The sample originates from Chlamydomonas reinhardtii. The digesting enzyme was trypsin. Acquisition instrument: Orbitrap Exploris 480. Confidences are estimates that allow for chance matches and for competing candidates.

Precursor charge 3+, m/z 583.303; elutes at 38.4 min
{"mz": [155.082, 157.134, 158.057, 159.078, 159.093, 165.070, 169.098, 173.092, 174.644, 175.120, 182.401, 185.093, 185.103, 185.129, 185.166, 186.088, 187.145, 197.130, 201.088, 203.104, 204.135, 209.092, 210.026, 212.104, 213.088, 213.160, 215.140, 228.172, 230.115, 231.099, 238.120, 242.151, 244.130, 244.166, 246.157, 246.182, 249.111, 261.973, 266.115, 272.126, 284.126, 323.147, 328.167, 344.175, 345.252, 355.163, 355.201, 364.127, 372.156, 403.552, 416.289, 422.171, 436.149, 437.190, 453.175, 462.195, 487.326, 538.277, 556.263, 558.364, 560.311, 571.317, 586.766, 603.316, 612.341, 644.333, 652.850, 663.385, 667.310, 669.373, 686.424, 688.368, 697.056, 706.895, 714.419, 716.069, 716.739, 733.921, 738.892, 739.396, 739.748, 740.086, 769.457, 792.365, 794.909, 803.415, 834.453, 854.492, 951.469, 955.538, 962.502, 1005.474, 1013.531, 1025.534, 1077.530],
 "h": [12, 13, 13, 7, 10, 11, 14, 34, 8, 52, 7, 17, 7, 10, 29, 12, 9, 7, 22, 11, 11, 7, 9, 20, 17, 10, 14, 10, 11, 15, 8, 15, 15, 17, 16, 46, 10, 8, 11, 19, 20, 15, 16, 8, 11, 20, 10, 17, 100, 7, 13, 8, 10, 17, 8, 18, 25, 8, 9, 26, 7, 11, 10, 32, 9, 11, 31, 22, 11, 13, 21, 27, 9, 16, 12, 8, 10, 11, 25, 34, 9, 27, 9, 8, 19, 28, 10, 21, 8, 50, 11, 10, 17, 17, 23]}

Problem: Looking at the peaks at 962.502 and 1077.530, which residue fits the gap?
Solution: The two peaks differ by 115.028; this matches aspartate (D), residue mass 115.027.

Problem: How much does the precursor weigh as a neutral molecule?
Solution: The neutral mass is 1746.887 Da, from (m/z − 1.00728) × 3.

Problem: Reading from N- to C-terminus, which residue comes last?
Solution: K (lysine).

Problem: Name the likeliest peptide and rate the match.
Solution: AAETAVKDEM(+15.99)QAAAVVK
Confidence: 99%
Other possibilities: none

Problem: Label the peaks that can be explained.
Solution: {"y2-H2O": 228.172, "internal AAV": 242.151, "a3": 244.130, "y5++": 244.166, "y2": 246.182, "b3": 272.126, "y3": 345.252, "b4-H2O": 355.163, "y4": 416.289, "y5": 487.326, "y6": 558.364, "y11-CH4SO++": 571.317, "b11-H2O++": 586.766, "y11++": 603.316, "y12-NH3++": 644.333, "y12++": 652.850, "y7": 686.424, "y13++": 688.368, "y14-CH4SO++": 706.895, "y14++": 738.892, "y14++ isotope": 739.396, "y8-CH4SO": 769.457, "y15-NH3++": 794.909, "y15++": 803.415, "y9": 962.502, "y10-CH4SO": 1013.531, "y10": 1077.530}

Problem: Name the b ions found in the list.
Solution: b3.